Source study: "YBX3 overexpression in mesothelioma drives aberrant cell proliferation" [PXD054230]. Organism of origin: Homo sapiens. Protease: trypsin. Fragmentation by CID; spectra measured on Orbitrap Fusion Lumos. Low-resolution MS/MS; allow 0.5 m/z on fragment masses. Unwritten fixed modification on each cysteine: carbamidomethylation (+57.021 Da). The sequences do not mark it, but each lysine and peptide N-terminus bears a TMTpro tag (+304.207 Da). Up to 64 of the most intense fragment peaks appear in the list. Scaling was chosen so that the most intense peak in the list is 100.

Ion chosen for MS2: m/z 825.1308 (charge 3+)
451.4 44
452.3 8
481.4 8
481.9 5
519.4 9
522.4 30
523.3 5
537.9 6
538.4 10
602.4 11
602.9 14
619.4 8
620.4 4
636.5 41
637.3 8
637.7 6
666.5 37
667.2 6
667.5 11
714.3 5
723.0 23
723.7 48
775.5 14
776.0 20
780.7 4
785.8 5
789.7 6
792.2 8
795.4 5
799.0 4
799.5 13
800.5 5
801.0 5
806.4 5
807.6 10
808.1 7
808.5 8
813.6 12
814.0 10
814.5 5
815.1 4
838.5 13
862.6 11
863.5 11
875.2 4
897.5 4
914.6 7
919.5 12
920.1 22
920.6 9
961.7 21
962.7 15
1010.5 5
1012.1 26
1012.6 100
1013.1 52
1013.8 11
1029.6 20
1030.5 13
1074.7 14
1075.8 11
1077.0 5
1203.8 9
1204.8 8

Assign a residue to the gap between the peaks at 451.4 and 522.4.
Gap 71.0: alanine (A), residue mass 71.0.

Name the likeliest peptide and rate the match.
TLFPVVLEQLDDYNAK
Confidence: 99%

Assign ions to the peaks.
y1	451.4
y3	636.5
b9^2 or b3	666.5
y2	522.4
b15^2	1012.1
b10^2	723.0
b6	961.7
y6	1029.6
b6 iso1	962.7
b7	1074.7
y4	799.5
y6 iso1	1030.5
b13^2	919.5
b5	862.6
b8^2	602.4
b7 iso1	1075.8
b8	1203.8
b2	519.4
y1 iso1	452.3
y3-17	619.4
b8 iso1	1204.8
y3 iso1	637.3
y5	914.6
y2 iso1	523.3
y4 iso1	800.5
b11^2	780.7
y5-17	897.5
y3-17 iso1	620.4

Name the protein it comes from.
Laminin subunit alpha-4 (LAMA4, Q16363), residues 469 to 484.